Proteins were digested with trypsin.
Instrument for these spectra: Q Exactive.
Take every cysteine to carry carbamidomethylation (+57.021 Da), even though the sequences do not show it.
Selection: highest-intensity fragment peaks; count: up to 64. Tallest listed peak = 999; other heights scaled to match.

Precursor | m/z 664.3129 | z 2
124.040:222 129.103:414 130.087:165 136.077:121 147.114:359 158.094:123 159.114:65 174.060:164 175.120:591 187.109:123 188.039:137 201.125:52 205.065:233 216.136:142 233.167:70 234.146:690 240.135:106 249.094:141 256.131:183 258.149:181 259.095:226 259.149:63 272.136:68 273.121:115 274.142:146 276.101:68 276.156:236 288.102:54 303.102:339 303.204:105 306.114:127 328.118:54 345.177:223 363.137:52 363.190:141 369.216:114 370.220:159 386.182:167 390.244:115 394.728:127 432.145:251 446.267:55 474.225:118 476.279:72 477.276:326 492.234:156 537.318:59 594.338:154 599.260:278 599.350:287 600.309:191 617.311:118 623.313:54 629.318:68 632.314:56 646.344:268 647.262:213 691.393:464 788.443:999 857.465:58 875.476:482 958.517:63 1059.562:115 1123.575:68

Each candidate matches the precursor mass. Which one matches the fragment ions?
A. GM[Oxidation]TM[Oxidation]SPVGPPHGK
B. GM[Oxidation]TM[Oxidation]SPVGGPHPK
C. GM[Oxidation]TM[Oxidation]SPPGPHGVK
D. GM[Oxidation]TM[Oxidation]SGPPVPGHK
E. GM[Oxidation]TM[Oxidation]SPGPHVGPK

C, namely GM[Oxidation]TM[Oxidation]SPPGPHGVK.

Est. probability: 99%
Ion assignments: 147.114 is y1, 303.204 is y3, 537.318 is y5, 594.338 is y6, 691.393 is y7, 788.443 is y8, 394.728 is y8(2+), 875.476 is y9, 1123.575 is y11, 205.065 is b2, 306.114 is b3, 129.103 is y1-H2O, 130.087 is y1-NH3, 857.465 is y9-H2O, 958.517 is y10-CH4SO, 1059.562 is y11-CH4SO, 288.102 is b3-H2O, 632.314 is p-CH4SO(2+)